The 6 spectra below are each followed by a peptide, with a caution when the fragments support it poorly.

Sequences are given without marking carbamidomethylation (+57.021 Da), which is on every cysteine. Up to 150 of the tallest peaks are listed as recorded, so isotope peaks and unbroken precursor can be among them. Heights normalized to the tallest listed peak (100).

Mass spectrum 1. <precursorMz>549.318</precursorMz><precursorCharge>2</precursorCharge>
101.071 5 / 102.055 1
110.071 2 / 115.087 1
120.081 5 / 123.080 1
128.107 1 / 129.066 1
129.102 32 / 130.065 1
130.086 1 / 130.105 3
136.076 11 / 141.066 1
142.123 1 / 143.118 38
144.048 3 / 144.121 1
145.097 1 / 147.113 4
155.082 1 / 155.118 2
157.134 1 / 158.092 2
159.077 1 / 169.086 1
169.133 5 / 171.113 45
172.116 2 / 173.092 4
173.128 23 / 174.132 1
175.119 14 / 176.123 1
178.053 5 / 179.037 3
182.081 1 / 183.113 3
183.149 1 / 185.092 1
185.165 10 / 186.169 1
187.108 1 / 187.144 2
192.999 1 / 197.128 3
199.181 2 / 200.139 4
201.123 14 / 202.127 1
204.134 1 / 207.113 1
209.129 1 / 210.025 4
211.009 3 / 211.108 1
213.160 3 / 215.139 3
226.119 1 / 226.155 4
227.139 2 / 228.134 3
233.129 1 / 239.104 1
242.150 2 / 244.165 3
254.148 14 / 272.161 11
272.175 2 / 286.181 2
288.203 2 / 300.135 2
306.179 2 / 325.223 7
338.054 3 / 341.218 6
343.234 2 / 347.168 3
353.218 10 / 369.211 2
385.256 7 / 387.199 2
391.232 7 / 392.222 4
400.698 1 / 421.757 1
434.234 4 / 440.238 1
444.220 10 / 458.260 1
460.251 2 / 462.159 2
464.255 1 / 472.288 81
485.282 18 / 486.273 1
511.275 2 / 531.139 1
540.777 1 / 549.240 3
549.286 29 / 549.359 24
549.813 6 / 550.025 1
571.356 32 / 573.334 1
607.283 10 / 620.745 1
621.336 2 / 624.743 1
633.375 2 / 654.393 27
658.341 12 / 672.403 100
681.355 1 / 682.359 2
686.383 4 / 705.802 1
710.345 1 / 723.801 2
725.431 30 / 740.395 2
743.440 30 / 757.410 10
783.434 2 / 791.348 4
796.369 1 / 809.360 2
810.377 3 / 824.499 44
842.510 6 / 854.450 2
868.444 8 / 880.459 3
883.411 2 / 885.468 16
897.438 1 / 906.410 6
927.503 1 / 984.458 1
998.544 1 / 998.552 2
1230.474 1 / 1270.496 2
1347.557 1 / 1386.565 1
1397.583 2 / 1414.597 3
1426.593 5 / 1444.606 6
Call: VIQVFAHGAR
Reliability: 90%
Observed mass: 1096.621 Da
Fragment assignments:
mz,ion
101.071,Q immonium
110.071,H immonium
120.081,F immonium
158.092,y1-17
175.119,y1
176.123,y1 isotope
185.165,a2
186.169,a2 isotope
213.160,b2
341.218,b3
440.238,y4
511.275,y5
658.341,y6
757.410,y7
868.444,y8-17
885.468,y8
998.552,y9

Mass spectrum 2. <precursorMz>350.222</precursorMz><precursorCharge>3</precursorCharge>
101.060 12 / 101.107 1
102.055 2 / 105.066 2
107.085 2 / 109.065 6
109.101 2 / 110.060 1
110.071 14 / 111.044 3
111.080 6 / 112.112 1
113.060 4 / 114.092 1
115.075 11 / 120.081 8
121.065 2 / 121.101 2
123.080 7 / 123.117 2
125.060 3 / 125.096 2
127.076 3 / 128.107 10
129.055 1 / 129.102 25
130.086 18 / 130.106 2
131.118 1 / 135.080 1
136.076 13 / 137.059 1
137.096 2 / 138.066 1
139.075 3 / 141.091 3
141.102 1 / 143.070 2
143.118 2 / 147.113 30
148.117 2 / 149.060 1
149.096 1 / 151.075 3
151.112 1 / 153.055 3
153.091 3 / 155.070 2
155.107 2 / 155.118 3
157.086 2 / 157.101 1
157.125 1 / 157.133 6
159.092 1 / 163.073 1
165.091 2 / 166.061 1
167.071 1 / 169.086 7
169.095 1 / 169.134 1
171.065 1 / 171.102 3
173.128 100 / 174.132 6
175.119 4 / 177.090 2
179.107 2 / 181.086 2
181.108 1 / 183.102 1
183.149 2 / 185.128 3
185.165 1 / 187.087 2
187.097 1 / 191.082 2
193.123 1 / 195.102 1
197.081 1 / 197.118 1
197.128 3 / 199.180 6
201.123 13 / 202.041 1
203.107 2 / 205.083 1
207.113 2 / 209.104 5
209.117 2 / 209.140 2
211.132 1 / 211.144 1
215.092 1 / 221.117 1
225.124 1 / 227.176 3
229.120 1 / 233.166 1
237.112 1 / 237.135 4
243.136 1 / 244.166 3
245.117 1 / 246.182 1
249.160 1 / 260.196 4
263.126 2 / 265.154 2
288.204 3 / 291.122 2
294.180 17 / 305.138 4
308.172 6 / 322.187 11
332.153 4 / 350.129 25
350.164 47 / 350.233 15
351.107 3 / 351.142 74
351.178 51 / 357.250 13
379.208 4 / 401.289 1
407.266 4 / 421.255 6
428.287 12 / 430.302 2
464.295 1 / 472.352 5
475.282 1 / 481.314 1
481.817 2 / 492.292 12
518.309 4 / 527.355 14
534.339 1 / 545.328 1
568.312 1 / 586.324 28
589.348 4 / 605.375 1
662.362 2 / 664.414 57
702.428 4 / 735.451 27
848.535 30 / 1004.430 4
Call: SILAHVAPLK
Reliability: 99%
Observed mass: 1047.644 Da
Fragment assignments:
mz,ion
101.107,K immonium
110.071,H immonium
129.102,y1-18
130.086,y1-17
130.106,y1-18 isotope
141.102,int(AP-28)
147.113,y1
148.117,y1 isotope
157.133,int(LA-28)
169.095,int(AP)
173.128,a2
174.132,a2 isotope
181.108,int(AH-28)
183.149,int(PL-28)
185.128,int(LA)
199.180,int(IL-28)
201.123,b2
209.104,int(AH)
209.140,int(HV-28)
211.144,int(PL)
227.176,int(IL)
237.135,int(HV)
260.196,y2
308.172,int(AHV)
322.187,int(LAH)
357.250,y3
379.208,int(AHVA)
421.255,int(LAHV)
428.287,y4
481.314,y9(2+)
481.817,y9(2+) isotope
527.355,y5
664.414,y6
735.451,y7
848.535,y8

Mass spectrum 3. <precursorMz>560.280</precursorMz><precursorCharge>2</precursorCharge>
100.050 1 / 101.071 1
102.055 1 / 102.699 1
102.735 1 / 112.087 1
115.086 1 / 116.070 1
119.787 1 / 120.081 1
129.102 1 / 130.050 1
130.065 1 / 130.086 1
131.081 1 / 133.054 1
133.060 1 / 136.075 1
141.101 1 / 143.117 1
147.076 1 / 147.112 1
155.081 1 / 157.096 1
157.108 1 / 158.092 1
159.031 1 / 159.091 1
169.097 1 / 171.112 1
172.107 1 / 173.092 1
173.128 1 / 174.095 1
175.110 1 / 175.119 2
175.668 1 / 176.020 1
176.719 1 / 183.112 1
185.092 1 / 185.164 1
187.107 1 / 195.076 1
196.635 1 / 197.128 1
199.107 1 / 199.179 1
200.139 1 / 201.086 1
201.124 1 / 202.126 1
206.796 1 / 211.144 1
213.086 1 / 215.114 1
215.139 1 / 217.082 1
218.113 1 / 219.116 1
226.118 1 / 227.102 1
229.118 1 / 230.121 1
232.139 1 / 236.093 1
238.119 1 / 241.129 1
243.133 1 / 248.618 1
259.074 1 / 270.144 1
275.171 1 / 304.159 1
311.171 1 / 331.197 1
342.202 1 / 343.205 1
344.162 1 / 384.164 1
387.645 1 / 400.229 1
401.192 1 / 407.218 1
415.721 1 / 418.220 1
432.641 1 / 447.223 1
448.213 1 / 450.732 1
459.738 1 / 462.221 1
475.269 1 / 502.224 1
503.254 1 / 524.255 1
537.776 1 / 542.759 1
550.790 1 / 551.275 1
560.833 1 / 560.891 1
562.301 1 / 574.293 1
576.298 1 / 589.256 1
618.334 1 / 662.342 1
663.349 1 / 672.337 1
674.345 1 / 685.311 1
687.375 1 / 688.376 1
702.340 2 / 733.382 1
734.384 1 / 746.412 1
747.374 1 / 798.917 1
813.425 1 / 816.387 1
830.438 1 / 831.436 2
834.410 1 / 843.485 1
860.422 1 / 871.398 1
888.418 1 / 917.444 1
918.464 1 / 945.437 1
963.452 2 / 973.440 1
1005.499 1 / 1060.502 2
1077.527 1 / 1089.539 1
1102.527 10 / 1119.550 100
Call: RESESLWGR
Reliability: 90%
Observed mass: 1118.545 Da
Fragment assignments:
mz,ion
102.055,E immonium
112.087,R-17 immonium
157.108,y1-18
158.092,y1-17
159.091,W immonium
175.119,y1
215.114,y2-17
232.139,y2
401.192,y3-17
418.220,y3
502.224,b4
551.275,parent-18(2+)
589.256,b5
618.334,y5
674.345,a6
685.311,b6-17
702.340,b6
747.374,y6
834.410,y7
860.422,a7
871.398,b7-17
888.418,b7
917.444,a8
945.437,b8
963.452,y8
1119.550,parent

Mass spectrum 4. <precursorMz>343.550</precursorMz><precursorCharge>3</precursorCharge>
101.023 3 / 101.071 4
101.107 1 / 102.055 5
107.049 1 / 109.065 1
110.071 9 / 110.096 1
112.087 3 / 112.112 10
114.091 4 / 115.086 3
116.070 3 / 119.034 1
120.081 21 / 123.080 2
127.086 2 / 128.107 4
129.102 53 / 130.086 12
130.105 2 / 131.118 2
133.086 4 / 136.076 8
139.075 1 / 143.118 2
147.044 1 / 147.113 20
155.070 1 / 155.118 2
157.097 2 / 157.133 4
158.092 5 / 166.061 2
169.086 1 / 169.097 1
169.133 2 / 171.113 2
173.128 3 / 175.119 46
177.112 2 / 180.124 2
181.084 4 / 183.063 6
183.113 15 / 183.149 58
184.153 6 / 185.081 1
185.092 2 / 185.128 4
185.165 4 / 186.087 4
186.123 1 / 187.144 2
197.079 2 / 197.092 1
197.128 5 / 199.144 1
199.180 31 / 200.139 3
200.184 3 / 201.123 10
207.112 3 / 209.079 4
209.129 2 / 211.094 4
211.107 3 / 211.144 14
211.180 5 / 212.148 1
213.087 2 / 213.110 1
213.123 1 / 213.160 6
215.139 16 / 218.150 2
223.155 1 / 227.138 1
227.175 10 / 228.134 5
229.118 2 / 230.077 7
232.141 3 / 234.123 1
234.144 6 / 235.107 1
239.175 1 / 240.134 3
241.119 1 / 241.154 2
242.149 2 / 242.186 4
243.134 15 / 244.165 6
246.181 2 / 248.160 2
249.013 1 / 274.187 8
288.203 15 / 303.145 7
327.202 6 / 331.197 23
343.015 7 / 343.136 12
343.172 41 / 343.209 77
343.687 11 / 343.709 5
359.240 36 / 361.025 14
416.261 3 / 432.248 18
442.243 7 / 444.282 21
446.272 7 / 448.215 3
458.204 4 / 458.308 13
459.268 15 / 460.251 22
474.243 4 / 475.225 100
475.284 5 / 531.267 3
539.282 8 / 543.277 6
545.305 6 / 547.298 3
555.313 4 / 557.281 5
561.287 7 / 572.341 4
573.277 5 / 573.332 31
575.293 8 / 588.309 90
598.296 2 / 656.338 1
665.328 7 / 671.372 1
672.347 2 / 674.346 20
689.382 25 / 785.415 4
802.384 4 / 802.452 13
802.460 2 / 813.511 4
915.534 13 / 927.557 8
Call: ILIKEPSTK
Reliability: 90%
Observed mass: 1027.628 Da
Fragment assignments:
mz,ion
101.107,K immonium
102.055,E immonium
116.070,y2-17(2+)
129.102,y1-18
130.086,y1-17
130.105,y1-18 isotope
147.113,y1
199.180,a2
200.184,a2 isotope
227.175,b2
248.160,y2
432.248,y4
543.277,y5-18
561.287,y5
671.372,y6-18
689.382,y6
802.460,y7

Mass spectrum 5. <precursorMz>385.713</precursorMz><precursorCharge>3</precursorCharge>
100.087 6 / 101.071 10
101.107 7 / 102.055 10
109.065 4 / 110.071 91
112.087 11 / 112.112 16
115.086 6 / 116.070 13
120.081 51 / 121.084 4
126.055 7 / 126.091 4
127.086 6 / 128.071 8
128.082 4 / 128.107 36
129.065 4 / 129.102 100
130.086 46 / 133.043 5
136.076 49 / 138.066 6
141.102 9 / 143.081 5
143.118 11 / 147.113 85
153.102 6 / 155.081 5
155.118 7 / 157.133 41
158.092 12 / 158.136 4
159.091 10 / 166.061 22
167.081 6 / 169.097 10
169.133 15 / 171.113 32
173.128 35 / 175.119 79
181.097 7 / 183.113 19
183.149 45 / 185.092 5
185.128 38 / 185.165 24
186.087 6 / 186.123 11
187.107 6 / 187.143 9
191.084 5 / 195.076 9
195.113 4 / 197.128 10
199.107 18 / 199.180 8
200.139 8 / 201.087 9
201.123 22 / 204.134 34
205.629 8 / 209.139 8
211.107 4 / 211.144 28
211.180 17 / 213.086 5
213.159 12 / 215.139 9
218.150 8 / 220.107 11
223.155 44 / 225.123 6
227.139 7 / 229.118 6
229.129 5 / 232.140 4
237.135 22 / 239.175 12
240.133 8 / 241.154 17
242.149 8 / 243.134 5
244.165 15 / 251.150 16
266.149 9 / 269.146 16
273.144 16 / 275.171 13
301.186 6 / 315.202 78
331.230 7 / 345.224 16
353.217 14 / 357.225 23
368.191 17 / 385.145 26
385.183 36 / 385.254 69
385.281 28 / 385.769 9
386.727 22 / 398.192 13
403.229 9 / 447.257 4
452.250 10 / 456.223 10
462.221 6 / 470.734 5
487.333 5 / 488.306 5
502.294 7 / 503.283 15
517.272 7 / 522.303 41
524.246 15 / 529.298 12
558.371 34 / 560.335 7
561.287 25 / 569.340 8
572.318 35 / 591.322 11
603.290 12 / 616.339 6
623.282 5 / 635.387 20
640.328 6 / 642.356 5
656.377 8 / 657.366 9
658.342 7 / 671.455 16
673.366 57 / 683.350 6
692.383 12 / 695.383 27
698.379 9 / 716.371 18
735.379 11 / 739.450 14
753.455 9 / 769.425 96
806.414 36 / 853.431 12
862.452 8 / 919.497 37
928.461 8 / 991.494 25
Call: unidentified
Observed mass: 1154.117 Da

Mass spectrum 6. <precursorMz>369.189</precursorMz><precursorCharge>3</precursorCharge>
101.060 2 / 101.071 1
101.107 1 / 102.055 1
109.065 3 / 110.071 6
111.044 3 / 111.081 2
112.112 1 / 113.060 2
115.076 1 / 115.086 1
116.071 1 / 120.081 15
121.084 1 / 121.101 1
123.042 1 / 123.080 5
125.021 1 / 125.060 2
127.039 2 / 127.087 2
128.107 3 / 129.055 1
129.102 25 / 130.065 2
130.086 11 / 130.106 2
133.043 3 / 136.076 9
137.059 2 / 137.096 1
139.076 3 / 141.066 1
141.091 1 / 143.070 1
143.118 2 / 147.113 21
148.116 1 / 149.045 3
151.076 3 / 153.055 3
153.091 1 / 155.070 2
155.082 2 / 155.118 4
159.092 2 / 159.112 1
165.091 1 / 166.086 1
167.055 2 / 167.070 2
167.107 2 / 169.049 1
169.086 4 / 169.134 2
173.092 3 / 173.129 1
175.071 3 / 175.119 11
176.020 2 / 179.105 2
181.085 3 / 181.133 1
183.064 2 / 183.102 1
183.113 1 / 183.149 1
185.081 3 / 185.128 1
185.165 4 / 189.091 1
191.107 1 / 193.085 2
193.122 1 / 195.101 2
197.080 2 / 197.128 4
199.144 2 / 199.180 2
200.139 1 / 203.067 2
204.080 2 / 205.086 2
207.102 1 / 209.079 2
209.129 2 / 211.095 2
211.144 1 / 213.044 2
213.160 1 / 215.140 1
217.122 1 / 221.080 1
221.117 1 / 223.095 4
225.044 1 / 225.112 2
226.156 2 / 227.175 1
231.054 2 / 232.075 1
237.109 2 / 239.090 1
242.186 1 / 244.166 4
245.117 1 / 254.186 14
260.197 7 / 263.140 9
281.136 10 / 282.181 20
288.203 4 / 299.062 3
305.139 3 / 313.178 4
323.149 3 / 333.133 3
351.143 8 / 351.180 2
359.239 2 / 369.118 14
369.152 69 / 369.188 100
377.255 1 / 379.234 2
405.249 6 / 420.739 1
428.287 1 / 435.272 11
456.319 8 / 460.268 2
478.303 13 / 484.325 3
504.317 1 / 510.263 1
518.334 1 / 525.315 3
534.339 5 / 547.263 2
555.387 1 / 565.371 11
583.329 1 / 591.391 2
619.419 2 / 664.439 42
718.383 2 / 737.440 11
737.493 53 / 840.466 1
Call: unassigned
Observed mass: 1104.545 Da

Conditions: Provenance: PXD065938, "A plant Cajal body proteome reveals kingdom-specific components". The sample was taken from Nicotiana benthamiana. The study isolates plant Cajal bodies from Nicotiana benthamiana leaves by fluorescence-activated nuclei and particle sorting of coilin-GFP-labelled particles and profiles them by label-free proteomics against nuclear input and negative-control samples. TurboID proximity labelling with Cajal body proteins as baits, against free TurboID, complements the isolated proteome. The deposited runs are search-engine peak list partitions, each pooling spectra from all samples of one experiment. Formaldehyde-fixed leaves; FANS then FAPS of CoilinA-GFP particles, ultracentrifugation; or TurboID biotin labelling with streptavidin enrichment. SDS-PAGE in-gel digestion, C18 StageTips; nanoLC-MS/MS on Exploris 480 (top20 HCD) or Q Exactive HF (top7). Protease used: trypsin. Multiply charged fragments may be listed at their singly charged m/z, since the data were charge-deconvoluted.